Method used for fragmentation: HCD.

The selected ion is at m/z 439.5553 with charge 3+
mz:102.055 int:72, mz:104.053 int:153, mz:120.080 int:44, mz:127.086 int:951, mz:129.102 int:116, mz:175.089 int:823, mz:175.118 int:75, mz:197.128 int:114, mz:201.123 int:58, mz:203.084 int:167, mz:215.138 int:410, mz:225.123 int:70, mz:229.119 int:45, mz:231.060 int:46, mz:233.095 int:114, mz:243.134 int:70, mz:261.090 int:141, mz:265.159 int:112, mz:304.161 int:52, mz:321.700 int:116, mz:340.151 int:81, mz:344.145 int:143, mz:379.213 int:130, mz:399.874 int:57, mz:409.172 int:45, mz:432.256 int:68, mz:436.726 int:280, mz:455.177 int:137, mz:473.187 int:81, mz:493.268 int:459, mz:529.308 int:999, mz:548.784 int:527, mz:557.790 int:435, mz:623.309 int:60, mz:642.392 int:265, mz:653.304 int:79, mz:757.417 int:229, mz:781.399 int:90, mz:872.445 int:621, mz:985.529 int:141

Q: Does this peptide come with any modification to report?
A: No reportable modification.

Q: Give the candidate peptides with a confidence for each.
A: AMELDDLPKER
Confidence in the match: 99%

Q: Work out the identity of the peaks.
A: {"imm E": 102.055, "imm M": 104.053, "a2": 175.089, "y1": 175.118, "int. LD-CO": 201.123, "b2": 203.084, "int. EL-CO": 215.138, "int. EL-H2O": 225.123, "int. LD": 229.119, "int. DD": 231.060, "int. ME-CO": 233.095, "int. EL": 243.134, "int. ME": 261.090, "y4 2+": 265.159, "y2": 304.161, "y5 2+": 321.700, "int. LDD": 344.145, "y6 2+": 379.213, "y3": 432.256, "y7 2+": 436.726, "int. ELDD": 473.187, "y8 2+": 493.268, "y4": 529.308, "y9-H2O 2+": 548.784, "y9 2+": 557.790, "y10 2+": 623.309, "y5": 642.392, "y6": 757.417, "y7": 872.445, "y8": 985.529}